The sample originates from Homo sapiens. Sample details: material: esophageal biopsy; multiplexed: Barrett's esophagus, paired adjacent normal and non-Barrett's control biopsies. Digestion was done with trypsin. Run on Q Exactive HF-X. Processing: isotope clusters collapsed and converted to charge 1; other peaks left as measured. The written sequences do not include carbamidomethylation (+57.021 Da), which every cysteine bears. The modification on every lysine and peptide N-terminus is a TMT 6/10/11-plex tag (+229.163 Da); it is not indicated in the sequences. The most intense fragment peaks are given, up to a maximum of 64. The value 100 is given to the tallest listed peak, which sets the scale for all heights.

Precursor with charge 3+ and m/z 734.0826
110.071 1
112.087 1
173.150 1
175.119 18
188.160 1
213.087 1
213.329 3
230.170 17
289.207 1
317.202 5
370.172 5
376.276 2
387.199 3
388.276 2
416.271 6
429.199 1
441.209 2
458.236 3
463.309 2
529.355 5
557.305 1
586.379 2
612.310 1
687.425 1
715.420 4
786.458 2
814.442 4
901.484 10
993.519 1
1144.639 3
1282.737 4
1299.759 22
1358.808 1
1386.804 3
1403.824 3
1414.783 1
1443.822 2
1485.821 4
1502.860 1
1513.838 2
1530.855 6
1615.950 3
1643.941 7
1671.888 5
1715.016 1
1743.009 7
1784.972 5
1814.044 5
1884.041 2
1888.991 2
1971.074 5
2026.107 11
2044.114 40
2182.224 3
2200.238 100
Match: SVLGEADQKGSLVAPDR
Confidence: confident
Formula: C89[13C]8H164N24[15N]2O31
Backbone bonds with an ion: 14 of 16
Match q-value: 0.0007
From protein: Alanine--tRNA ligase, cytoplasmic (AARS1, P49588)
Measured neutral mass: 2199.226 Da
Order not shown by the fragments: Q8-K9, P15-D16
Fragment ions: 175.119 (y_1), 387.199 (y_3), 458.236 (y_4), 557.305 (y_5), 814.442 (y_8), 1299.759 (y_10), 1414.783 (y_11), 1485.821 (y_12), 1671.888 (y_14), 1784.972 (y_15), 1884.041 (y_16), 317.202 (b_1), 416.271 (b_2), 529.355 (b_3), 586.379 (b_4), 715.420 (b_5), 786.458 (b_6), 901.484 (b_7), 1386.804 (b_9), 1443.822 (b_10), 1530.855 (b_11), 1643.941 (b_12), 1743.009 (b_13), 1814.044 (b_14), 2026.107 (b_16), 370.172 (y_3-NH3), 441.209 (y_4-NH3), 1282.737 (y_10-NH3), 1513.838 (b_11-NH3), 289.207 (a_1), 388.276 (a_2), 687.425 (a_5), 1358.808 (a_9), 1502.860 (a_11), 1615.950 (a_12), 1715.016 (a_13), 2200.238 (precursor), 213.087 (int PD), 112.087 (imm R-NH3), 230.170 (intact tag)